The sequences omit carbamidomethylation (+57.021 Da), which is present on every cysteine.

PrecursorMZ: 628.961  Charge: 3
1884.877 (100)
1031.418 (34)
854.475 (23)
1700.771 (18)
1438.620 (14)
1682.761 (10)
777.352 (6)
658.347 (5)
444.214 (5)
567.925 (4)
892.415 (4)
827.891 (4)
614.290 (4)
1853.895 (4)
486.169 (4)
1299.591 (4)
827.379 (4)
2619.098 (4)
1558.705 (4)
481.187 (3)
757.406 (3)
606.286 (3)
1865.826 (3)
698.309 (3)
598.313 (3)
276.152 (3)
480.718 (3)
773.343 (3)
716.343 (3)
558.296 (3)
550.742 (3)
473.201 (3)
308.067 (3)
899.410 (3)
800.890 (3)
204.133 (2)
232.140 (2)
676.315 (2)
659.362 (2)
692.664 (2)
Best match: AIFASGSPFDPVTLPDGR, carrying a calcium ion in place of two protons (+37.947 Da) at an undetermined site
Conf.: 40%
Matched peaks: 1884.877 -> precursor, 1031.418 -> b10, 854.475 -> y8, 1700.771 -> y16, 1682.761 -> y16-H2O, 777.352 -> y15++, 658.347 -> y6, 444.214 -> y4, 757.406 -> y7, 698.309 -> y13++, 232.140 -> y2

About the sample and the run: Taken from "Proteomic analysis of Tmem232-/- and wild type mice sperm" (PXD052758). In terms of species, the sample is from Mus musculus. Recorded for this sample: material: sperm from caudal epididymis; time: 8 weeks old; multiplexed genotypes: Tmem232 knockout and wild type. Proteolysis was carried out with trypsin. Instrument | timsTOF Pro. Multiply charged fragments may be listed at their singly charged m/z, since the data were charge-deconvoluted.